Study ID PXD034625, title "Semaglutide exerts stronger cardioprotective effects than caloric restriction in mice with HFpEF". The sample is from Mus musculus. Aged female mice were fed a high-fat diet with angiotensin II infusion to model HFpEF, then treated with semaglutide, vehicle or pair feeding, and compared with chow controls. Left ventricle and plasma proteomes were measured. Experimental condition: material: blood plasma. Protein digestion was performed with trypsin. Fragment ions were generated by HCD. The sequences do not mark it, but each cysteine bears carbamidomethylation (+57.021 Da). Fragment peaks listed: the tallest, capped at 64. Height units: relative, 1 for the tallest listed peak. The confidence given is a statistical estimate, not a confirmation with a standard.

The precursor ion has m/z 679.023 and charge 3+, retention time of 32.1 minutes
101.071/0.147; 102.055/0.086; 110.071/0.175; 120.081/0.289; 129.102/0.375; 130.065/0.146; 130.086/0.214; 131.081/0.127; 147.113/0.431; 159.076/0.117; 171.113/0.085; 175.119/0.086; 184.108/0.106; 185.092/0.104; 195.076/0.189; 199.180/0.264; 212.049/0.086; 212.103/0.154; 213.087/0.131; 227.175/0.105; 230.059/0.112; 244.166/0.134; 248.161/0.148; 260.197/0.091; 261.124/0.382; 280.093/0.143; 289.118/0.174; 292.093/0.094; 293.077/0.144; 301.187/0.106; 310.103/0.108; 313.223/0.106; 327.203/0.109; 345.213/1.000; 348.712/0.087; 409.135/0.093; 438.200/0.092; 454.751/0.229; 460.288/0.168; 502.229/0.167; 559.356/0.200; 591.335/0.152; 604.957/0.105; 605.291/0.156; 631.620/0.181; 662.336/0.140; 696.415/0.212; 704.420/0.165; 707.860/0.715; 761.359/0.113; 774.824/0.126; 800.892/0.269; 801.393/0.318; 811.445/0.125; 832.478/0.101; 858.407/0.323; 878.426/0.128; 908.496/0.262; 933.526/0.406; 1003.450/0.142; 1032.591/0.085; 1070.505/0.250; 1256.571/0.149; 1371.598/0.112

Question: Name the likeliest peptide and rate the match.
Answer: KAIGEM[Oxidation]DNQVTQLTTELK
Confidence: 0.90

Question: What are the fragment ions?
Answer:
y1	147.113
y2	260.197
y5	591.335
y6	704.420
y7	832.478
y8	933.526
y9	1032.591
b3	313.223
b8^2+	438.200
b9	1003.450
b9^2+	502.229
y1-H2O	129.102
y1-NH3	130.086
immonium Q	101.071
immonium E	102.055

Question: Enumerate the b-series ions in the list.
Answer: b3, b8 and b9.

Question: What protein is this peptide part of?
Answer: Collectin-11 (Colec11, Q3SXB8), residues 121 to 138.

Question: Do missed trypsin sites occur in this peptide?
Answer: Missed cleavage count: 1; located after K1.